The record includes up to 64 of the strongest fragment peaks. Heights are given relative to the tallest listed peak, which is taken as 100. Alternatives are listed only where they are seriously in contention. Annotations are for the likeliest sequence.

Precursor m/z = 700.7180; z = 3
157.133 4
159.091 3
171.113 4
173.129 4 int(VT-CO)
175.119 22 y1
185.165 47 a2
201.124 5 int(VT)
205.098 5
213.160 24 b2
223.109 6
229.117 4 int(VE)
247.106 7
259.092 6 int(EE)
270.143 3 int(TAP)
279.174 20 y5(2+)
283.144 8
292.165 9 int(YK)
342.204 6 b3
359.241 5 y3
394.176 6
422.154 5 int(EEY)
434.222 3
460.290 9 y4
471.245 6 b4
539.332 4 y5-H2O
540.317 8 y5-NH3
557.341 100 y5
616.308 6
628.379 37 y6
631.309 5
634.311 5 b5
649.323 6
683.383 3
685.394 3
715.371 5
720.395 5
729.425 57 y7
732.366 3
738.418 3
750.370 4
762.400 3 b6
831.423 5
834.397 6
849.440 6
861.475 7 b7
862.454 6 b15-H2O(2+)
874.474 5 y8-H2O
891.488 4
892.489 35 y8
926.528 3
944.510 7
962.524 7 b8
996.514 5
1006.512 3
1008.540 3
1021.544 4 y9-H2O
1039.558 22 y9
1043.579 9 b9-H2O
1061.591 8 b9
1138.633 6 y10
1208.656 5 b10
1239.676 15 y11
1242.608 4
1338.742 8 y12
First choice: IVEEYKVTVFYTAPTAIR [very strong]
Modifications: none
Precursor error: +0.9 ppm
Explained intensity: 79%
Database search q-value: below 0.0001
Protein's organism: Frankia alni

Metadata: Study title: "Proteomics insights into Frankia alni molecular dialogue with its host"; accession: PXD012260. The biological source of the sample is Frankia alni ACN14a. Enzyme: trypsin. Tandem mass spectra were obtained on Q Exactive.